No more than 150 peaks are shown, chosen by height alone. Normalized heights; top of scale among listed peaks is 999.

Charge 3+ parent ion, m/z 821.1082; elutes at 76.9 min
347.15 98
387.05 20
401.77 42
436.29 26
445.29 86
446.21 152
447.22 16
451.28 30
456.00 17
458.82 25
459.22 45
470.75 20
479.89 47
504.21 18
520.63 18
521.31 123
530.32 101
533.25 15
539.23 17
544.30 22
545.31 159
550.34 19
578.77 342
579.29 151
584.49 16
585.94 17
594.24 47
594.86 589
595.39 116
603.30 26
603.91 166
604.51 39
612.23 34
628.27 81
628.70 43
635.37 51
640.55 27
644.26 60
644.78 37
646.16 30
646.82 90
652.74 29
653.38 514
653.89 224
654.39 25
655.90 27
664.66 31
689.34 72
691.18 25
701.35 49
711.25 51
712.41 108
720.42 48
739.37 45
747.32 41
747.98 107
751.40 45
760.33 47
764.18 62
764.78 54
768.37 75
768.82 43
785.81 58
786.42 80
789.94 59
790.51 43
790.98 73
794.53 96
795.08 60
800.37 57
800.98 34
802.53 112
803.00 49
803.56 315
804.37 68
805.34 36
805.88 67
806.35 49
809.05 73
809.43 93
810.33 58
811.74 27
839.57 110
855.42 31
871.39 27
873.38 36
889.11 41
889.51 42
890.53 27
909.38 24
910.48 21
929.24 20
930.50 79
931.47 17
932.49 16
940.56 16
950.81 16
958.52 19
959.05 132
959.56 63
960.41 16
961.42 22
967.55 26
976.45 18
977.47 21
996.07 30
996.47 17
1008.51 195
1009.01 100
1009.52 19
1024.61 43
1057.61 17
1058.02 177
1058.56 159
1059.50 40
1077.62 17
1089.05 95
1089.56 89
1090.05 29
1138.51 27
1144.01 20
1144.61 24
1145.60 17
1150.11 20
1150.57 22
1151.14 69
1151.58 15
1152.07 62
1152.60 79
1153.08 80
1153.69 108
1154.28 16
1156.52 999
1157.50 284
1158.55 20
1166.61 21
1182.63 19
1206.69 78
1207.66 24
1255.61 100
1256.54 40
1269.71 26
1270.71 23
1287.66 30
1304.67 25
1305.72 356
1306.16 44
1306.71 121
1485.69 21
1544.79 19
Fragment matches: 347.15 y3, 446.21 y4, 545.31 y5, 644.26 y6, 701.35 y7, 873.38 y9, 930.50 y10, 530.32 y11++, 1156.52 y12, 578.77 y12++, 1255.61 y13, 628.27 y13++, 1485.69 y15, 689.34 b4, 802.53 b5, 889.51 b6, 445.29 b6++, 1206.69 b9, 603.91 b9++, 1305.72 b10, 653.38 b10++, 959.05 b17++, 1008.51 b18++, 1058.02 b19++, 855.42 y9-H2O, 521.31 y11-H2O++, 447.22 y4 iso1, 890.53 b6 iso1, 931.47 y10 iso1, 1157.50 y12 iso1, 1207.66 b9 iso1, 1256.54 y13 iso1
Rank 1: [TMTpro]-VTIAISSTEVPEGGDGVVVGDR [almost certain]
Modifications: a TMTpro tag on the N-terminus | Formula: C99[13C]7H178N26[15N]2O38 | Error: -0.2 ppm | Share of listed intensity explained: 43% | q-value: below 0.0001 | Source protein: DNA repair protein RecN (KY5_1680c, A0A291Q588) | Protein's organism: Streptomyces formicae | Measured neutral mass: 2460.303 Da | Order not shown by the fragments: V1-A4, T8-E9, G14-D15, G20-R22

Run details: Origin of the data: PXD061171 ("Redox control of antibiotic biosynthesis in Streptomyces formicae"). Derived from Streptomyces formicae. Sample conditions: material: whole-cell biomass; medium: SFM agar; time: 5 days growth. Digestion: trypsin. MS instrument: Orbitrap Eclipse | fragmentation: CID. Low-resolution MS/MS; allow 0.5 m/z on fragment masses.